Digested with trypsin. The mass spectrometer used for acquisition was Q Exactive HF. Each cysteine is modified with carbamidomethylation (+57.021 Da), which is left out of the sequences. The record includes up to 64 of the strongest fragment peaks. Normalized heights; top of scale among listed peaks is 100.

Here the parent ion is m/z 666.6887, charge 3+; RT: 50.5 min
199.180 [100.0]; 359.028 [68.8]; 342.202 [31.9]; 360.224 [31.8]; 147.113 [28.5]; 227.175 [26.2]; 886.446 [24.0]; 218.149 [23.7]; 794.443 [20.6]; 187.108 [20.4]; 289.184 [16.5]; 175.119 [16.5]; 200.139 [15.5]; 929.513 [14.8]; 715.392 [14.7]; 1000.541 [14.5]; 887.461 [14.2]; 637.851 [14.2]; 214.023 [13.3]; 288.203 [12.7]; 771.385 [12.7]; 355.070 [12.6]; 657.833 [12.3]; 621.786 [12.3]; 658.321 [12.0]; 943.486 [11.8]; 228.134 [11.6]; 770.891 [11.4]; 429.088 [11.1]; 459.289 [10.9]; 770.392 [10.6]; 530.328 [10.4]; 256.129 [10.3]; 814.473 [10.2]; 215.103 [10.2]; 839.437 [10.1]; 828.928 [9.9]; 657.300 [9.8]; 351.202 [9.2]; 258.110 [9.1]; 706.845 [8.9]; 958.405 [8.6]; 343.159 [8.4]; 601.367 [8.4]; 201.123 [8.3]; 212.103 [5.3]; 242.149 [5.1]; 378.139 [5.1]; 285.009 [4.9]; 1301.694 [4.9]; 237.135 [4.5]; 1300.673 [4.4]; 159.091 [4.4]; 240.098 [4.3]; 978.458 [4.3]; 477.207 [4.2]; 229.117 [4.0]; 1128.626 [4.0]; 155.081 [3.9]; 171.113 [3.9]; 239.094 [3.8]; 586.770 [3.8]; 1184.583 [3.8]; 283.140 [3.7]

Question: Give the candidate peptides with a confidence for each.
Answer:
1. IIDVQEGDKADVNAAVAAAK | firm

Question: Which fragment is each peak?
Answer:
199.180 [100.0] a2; 359.028 [68.8] unknown; 342.202 [31.9] b3; 360.224 [31.8] y4; 147.113 [28.5] y1; 227.175 [26.2] b2; 886.446 [24.0] y18 2+; 218.149 [23.7] y2; 794.443 [20.6] unknown; 187.108 [20.4] internal-DV-CO; 289.184 [16.5] y3; 175.119 [16.5] unknown; 200.139 [15.5] y2-H2O; 929.513 [14.8] y10; 715.392 [14.7] unknown; 1000.541 [14.5] y11; 887.461 [14.2] unknown; 637.851 [14.2] unknown; 214.023 [13.3] unknown; 288.203 [12.7] unknown; 771.385 [12.7] unknown; 355.070 [12.6] unknown; 657.833 [12.3] unknown; 621.786 [12.3] unknown; 658.321 [12.0] unknown; 943.486 [11.8] unknown; 228.134 [11.6] internal-VQ; 770.891 [11.4] y16-NH3 2+; 429.088 [11.1] unknown; 459.289 [10.9] y5; 770.392 [10.6] b15 2+; 530.328 [10.4] y6; 256.129 [10.3] unknown; 814.473 [10.2] y9; 215.103 [10.2] internal-DV; 839.437 [10.1] unknown; 828.928 [9.9] y17 2+; 657.300 [9.8] unknown; 351.202 [9.2] unknown; 258.110 [9.1] internal-QE; 706.845 [8.9] y15-NH3 2+; 958.405 [8.6] unknown; 343.159 [8.4] internal-DVQ; 601.367 [8.4] y7; 201.123 [8.3] y2-NH3; 212.103 [5.3] unknown; 242.149 [5.1] internal-AAV; 378.139 [5.1] unknown; 285.009 [4.9] unknown; 1301.694 [4.9] unknown; 237.135 [4.5] unknown; 1300.673 [4.4] y14; 159.091 [4.4] unknown; 240.098 [4.3] internal-QE-H2O; 978.458 [4.3] unknown; 477.207 [4.2] unknown; 229.117 [4.0] internal-ID; 1128.626 [4.0] y12; 155.081 [3.9] unknown; 171.113 [3.9] internal-AV; 239.094 [3.8] unknown; 586.770 [3.8] unknown; 1184.583 [3.8] b11; 283.140 [3.7] unknown